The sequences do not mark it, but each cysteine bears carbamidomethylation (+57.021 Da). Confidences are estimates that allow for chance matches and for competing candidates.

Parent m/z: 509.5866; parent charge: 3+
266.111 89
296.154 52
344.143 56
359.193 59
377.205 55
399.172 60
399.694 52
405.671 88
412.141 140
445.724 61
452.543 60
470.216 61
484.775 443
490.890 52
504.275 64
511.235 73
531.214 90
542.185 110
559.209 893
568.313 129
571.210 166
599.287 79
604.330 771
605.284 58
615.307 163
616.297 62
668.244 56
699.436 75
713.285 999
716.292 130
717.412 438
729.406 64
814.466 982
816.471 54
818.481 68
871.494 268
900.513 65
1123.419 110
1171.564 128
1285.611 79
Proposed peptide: CGHGFPGPLNIETK 0.99
PTMs: only the fixed ones; Molecular formula: C67H103N19O20S; Calculated mass: 1525.7347 Da; Error: +2.1 ppm; Matched intensity: 70%; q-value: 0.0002; Source protein: Complement C1s subcomponent (C1S, P09871); Location: 251-264; Order taken from the database: C1-G4, N10-I11, E12-K14
Marked peaks: y3-H2O (359.19), y3 (377.21), b8^2 (405.67), b4 (412.14), y9^2 (484.78), a5 (531.21), b5 (559.21), y5 (604.33), b7 (713.29), y6 (717.41), y7 (814.47), y8 (871.49)

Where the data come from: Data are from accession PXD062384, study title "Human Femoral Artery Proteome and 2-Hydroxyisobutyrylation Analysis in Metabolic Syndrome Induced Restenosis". Organism(s): Homo sapiens. Proteins were digested with trypsin. Instrument used: timsTOF Pro. Fragment peaks have been charge-reduced to 1+ wherever their charge could be determined.